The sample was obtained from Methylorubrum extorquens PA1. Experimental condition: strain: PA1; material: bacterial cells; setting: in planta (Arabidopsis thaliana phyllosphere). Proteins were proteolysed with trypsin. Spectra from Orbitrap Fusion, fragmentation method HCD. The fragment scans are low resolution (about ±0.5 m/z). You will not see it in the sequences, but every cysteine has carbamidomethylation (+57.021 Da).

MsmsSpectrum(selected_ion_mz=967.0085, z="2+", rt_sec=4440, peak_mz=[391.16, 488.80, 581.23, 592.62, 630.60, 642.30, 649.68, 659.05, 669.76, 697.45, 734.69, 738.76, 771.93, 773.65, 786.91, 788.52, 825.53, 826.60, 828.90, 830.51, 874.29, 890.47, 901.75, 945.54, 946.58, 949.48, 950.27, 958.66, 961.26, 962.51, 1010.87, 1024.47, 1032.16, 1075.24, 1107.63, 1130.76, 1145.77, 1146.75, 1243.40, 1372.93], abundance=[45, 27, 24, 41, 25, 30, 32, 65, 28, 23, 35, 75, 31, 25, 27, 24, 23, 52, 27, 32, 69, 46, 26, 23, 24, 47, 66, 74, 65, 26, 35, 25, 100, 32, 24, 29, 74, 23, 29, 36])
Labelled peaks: 1145.77 (y10) | 874.29 (y16++) | 659.05 (b12++) | 391.16 (y3) | 1372.93 (y12) | 830.51 (y15++) | 771.93 (b14++) | 642.30 (b6-H2O) | 901.75 (b8) | 788.52 (b7) | 1146.75 (y10 isotope)
Top hit: WSGTEVKIDGQDLLIMK 0.99
PTMs: none
Elemental formula: C86H141N21O27S
Theoretical neutral mass: 1932.0026 Da
Bond coverage: 7 of 16
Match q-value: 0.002
Stretches of unproven order: G3-E5, V6-K7, D9-D12, I15-K17